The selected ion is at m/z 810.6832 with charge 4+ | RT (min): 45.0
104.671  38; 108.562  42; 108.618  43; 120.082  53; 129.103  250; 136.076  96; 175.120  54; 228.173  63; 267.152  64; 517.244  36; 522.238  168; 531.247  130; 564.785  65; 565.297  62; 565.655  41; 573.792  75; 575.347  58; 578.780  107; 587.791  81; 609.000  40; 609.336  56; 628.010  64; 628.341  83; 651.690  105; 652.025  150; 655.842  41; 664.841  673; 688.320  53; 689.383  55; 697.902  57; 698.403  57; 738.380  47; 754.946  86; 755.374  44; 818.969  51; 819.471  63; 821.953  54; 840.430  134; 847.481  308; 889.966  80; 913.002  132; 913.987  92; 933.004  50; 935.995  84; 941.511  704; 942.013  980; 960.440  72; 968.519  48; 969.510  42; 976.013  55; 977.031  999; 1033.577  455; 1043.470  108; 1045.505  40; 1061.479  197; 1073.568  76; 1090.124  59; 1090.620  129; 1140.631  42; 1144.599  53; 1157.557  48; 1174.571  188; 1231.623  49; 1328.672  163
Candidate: VKSDEESGQTLIAGMGELHLEIIVDRLMR
Conf.: high
PTMs: none; Calculated monoisotopic mass: 3238.6690 Da; Mass error: +10.7 ppm; Share of listed intensity explained: 69%; Cleavages seen: 13 of 28; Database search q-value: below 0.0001; Measured neutral mass: 3238.704 Da; Residues the ladder does not order: V1-K2, S3-E6, S7-Q9, E17-L18, H19-D25, R26-M28
What each peak is:
| m/z | ion |
|---|---|
| 175.120 | y1 |
| 575.347 | y4 |
| 697.902 | y11 2+ |
| 818.969 | y13 2+ |
| 847.481 | y14 2+ |
| 913.002 | y15 2+ |
| 609.000 | y15 3+ |
| 941.511 | y16 2+ |
| 628.010 | y16 3+ |
| 977.031 | y17 2+ |
| 651.690 | y17 3+ |
| 1033.577 | y18 2+ |
| 689.383 | y18 3+ |
| 1090.124 | y19 2+ |
| 1140.631 | y20 2+ |
| 228.173 | b2 |
| 688.320 | b6 |
| 960.440 | b9 |
| 1061.479 | b10 |
| 531.247 | b10 2+ |
| 1174.571 | b11 |
| 587.791 | b11 2+ |
| 933.004 | y16-NH3 2+ |
| 968.519 | y17-NH3 2+ |
| 1043.470 | b10-H2O |
| 522.238 | b10-H2O 2+ |
| 1157.557 | b11-NH3 |
| 578.780 | b11-H2O 2+ |
| 609.336 | y15 3+ 13C |
| 628.341 | y16 3+ 13C |
| 652.025 | y17 3+ 13C |
| 698.403 | y11 2+ 13C |
| 819.471 | y13 2+ 13C |
| 942.013 | y16 2+ 13C |
| 1090.620 | y19 2+ 13C |

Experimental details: Label-free proteomics of sulfate-reducing bacteria grown on different alcohols as electron donors, with lactate as a non-alcohol control, to identify the alcohol dehydrogenases and aldehyde oxidoreductases used. Desulfofundulus kuznetsovii TPOSR was grown on methanol, ethanol, propanediols, butanol, pentanol and heptanol, with and without cobalt and vitamin B12. Desulfofundulus australicum and Solidesulfovibrio carbinolicus were grown on methanol, ethanol and lactate, in biological triplicates. Sample details: material: cells; genotype: wild type; treatment: electron donor: ethanol; dose: 20 mM; medium: sulfate basal medium with cobalt and vitamin B12; time: mid-exponential phase. Proteolysis: trypsin. For these measurements the instrument was Orbitrap Exploris 480 and fragmentation was done by HCD.